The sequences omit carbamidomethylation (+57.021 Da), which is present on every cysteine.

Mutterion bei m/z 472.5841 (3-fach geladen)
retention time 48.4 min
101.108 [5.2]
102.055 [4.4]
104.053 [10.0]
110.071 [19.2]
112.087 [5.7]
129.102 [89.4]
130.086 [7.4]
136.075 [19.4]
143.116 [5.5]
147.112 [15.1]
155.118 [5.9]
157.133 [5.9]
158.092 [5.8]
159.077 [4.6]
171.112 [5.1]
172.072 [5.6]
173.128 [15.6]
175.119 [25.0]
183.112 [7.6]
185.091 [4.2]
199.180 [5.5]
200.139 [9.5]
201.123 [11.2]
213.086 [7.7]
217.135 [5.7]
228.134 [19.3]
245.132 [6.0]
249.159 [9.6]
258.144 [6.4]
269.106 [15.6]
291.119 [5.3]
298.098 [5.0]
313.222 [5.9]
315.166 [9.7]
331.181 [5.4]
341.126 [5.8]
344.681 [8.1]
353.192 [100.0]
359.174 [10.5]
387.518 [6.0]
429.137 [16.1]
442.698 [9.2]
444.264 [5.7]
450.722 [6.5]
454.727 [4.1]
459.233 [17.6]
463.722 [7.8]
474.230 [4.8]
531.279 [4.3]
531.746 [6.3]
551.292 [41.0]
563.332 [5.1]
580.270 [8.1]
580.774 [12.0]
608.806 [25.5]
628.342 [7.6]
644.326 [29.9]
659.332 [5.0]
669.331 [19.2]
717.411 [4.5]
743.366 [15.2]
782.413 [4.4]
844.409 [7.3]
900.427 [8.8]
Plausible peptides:
1. KAN(deam)AIPDGPRGYR - 99%
Formula: C61H98N20O19; Calculated monoisotopic mass: 1414.7317 Da; Precursor mass error: -0.9 ppm; Share of listed intensity explained: 42%; Backbone bonds with an ion: 6 of 12; Neutral mass: 1414.730 Da
Fragment ions: 101.108 (a1), 112.087 (Imm-R-NH3), 136.075 (Imm-Y), 158.092 (y1-NH3), 175.119 (y1), 183.112 (b2-NH3), 185.091 (b4-NH3++), 200.139 (b2), 213.086 (internal-PD), 315.166 (b3), 344.681 (y6-NH3++), 353.192 (y6++), 450.722 (y8-NH3++), 459.233 (y8++), 551.292 (y10++), 608.806 (y11++), 644.326 (y12++), 900.427 (y8-NH3)

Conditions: The study's record names Homo sapiens and Mus musculus. The proteins were cleaved with trypsin. The spectra were recorded on Q Exactive.